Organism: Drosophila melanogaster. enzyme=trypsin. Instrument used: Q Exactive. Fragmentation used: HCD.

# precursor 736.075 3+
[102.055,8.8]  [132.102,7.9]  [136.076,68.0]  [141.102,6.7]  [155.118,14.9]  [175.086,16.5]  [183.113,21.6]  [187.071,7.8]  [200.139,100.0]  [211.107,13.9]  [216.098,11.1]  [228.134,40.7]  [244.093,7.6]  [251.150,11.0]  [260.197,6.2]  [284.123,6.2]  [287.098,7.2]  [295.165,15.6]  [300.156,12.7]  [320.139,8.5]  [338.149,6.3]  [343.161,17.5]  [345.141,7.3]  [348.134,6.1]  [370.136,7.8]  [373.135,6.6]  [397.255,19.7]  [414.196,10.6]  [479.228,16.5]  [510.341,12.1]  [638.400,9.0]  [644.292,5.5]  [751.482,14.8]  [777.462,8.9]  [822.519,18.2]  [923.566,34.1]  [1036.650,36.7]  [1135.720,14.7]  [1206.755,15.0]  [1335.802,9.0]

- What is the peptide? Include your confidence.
  NLDALTNEEAVLTALQLHLK [firm, 99%]

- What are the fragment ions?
  - a(2), 200.139
- b(2), 228.134
- y(9), 1036.650
- y(8), 923.566
- y(3), 397.255
- y(7), 822.519
- b(3), 343.161
- y(11), 1206.755
- y(6), 751.482
- y(10), 1135.720
- b(2)-NH3, 211.107
- int. LDA, 300.156
- y(4), 510.341
- int. TN, 216.098
- int. LH, 251.150
- b(4), 414.196
- y(12), 1335.802
- y(5), 638.400
- imm E, 102.055
- int. DA, 187.071
- int. NE, 244.093
- int. TNE, 345.141
- int. NEE, 373.135
- y(2), 260.197

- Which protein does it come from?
  RH03791p (CG4887, Q8SZM4), residues 394 to 413; number of other genes with the same peptide: 1.

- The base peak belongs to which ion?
  The ion at m/z 200.139 is a(2), corresponding to the first 2 residues (NL), charge 1+, minus CO.

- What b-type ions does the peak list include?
  b2, b3 and b4.